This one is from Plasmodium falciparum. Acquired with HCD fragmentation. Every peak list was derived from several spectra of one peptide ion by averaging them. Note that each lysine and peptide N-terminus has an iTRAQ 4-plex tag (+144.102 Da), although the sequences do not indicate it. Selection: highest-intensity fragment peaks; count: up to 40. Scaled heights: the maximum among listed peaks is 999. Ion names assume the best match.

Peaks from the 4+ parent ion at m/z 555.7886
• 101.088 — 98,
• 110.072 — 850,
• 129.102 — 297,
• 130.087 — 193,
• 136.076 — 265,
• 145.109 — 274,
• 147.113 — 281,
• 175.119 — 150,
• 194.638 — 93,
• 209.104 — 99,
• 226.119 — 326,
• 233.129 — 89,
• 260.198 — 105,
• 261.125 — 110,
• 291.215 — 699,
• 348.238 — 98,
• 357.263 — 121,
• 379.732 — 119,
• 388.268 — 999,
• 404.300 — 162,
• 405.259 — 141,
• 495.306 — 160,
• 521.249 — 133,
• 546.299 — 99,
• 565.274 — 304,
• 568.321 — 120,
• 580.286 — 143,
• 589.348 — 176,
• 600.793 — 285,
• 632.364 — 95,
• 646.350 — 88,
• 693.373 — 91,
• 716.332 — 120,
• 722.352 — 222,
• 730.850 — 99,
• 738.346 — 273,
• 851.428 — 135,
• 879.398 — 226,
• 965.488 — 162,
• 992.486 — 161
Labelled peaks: 291.215 y1, 388.268 y2, 194.638 y2^2, 546.299 y8^2, 716.332 b6, 879.398 b7, 992.486 b8, 565.274 b9^2, 600.793 b10^2, 730.850 b12^2, 209.104 int. HA, 226.119 int. PQ, 233.129 int. PY-CO, 261.125 int. PY, 110.072 immonium H, 136.076 immonium Y, 145.109 intact tag
Call: ENEAAGYIHAPYFPQPK
How sure: confident, 99%
Competing matches: none in contention
Mods: only the fixed ones
Calculated mass: 2219.1255 Da
Matched intensity: 59%
Backbone bonds with an ion: 8 of 16
Order not fixed by the main ion series: E1-G6, P11-Y12, F13-Q15